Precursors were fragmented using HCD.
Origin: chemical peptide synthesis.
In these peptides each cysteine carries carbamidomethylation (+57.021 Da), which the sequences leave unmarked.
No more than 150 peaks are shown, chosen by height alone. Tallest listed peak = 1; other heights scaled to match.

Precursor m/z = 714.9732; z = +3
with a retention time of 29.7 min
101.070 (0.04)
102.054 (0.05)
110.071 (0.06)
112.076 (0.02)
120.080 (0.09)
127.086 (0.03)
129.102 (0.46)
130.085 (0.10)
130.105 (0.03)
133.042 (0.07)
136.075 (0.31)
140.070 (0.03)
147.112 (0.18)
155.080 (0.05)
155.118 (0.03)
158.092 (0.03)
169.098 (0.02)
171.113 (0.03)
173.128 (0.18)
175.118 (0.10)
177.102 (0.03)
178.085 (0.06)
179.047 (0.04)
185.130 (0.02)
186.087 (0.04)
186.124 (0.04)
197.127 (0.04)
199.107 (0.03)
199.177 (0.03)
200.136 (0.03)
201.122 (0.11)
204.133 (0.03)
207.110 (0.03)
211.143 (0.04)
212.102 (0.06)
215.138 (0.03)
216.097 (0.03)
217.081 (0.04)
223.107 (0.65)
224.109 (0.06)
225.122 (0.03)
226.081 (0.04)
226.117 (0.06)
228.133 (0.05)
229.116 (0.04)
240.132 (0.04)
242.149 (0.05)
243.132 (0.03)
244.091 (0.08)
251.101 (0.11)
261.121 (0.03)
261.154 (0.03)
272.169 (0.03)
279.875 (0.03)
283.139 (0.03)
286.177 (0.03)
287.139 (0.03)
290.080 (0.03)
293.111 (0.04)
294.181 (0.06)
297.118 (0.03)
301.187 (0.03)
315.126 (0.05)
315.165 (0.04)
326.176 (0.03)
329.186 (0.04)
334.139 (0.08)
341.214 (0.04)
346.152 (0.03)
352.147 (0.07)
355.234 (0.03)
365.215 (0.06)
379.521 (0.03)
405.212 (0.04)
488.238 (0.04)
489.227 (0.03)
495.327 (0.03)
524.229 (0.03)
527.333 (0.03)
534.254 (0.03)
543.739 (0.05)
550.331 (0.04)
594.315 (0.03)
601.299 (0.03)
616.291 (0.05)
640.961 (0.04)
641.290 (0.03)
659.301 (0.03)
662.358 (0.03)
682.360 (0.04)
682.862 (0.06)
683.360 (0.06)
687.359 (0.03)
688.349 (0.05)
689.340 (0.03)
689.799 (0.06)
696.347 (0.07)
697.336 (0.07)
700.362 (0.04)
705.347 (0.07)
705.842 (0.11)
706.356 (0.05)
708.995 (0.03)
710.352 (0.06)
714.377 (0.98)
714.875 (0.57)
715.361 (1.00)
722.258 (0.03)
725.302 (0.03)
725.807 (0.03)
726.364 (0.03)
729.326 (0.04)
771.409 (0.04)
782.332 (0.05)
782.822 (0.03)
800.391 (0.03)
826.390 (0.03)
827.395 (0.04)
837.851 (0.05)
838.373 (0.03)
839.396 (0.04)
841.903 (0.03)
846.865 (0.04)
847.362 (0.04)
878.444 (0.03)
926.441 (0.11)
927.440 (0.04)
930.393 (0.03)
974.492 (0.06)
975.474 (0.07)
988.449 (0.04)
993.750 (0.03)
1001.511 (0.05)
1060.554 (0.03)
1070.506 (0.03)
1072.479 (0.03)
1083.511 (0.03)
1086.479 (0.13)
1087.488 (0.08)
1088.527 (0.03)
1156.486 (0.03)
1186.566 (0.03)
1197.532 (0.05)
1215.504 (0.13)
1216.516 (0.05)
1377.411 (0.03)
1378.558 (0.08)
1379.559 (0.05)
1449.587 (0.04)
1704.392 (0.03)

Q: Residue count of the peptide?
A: It has 18 residues.

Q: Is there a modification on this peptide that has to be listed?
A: No, none to report.

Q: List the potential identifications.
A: SYTVENAYECSECGKAFK [confident]

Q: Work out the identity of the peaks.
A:
102.054: E immonium
120.080: F immonium
129.102: y1-18
130.085: y1-17
130.105: y1-18 13C
133.042: C(cam) immonium
136.075: Y immonium
147.112: y1
223.107: a2
224.109: a2 13C
251.101: b2
294.181: y2
297.118: int. ENA-18
315.126: int. ENA
334.139: b3-18
346.152: int. CGK
352.147: b3
365.215: y3
543.739: y9^2
550.331: y5
689.799: y11^2
710.352: y6
725.302: y12^2
725.807: y12^2 13C
782.332: y13^2
837.851: y14-18^2
839.396: y7
846.865: y14^2
847.362: y14^2 13C
926.441: y8
927.440: y8 13C
1086.479: y9
1087.488: y9 13C
1215.504: y10
1216.516: y10 13C
1378.558: y11
1379.559: y11 13C
1449.587: y12

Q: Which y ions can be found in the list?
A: y1, y2, y3, y5, y6, y7, y8, y9, y10, y11, y12, y13 and y14.